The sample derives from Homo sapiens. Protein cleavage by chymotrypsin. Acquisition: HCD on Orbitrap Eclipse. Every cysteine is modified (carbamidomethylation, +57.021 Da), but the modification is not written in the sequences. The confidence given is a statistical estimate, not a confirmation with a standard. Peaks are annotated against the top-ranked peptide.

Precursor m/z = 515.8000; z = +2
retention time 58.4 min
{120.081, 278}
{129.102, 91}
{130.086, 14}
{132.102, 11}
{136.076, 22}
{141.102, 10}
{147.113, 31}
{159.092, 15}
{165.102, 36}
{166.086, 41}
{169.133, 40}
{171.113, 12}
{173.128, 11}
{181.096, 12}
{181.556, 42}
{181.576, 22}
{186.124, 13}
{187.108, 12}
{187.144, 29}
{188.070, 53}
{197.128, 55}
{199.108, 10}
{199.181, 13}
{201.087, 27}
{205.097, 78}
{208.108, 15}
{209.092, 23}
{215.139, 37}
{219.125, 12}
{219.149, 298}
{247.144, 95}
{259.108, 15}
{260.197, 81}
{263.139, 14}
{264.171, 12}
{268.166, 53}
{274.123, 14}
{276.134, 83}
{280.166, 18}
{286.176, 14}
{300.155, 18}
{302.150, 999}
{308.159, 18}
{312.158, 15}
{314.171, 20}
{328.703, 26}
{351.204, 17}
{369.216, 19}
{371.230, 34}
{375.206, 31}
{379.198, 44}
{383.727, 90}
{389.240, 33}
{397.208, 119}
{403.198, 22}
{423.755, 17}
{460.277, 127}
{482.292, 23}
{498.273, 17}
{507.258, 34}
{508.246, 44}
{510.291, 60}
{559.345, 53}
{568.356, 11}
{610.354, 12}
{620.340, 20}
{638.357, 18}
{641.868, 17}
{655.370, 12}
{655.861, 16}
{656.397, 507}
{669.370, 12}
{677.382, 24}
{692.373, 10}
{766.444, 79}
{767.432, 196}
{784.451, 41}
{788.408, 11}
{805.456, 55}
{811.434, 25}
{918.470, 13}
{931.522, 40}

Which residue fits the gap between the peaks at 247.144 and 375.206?
Between the peaks lies a gap of 128.062, matching glutamine (Q), for which the residue mass is 128.059.

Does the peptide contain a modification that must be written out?
Negative.

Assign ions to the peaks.
120.081 imm F
129.102 y1-H2O
130.086 y1-NH3
147.113 y1
169.133 internal PV-CO
171.113 internal VA
197.128 internal PV
201.087 internal AE
219.149 a2
247.144 b2
260.197 y2
268.166 internal PVA
276.134 internal FQ
300.155 internal VAE
314.171 internal AEL
328.703 y6^2
371.230 y3-H2O
375.206 b3
383.727 y7-H2O^2
389.240 y3
397.208 internal PVAE
460.277 y4
510.291 internal PVAEL
559.345 y5
656.397 y6
766.444 y7-H2O
767.432 y7-NH3
784.451 y7
931.522 y8

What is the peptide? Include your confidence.
VFQPVAELK
Probability: 0.99

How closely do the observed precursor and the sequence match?
Calculated m/z: 515.8002; error: -0.4 ppm.

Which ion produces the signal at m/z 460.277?
The m/z 460.277 peak is y4, meaning the last 4 residues (AELK), charge 1+.

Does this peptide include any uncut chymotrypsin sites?
2 left uncut: after F2 and L8.

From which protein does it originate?
ATP-dependent 6-phosphofructokinase, muscle type (PFKM, P08237), residues 719 to 727.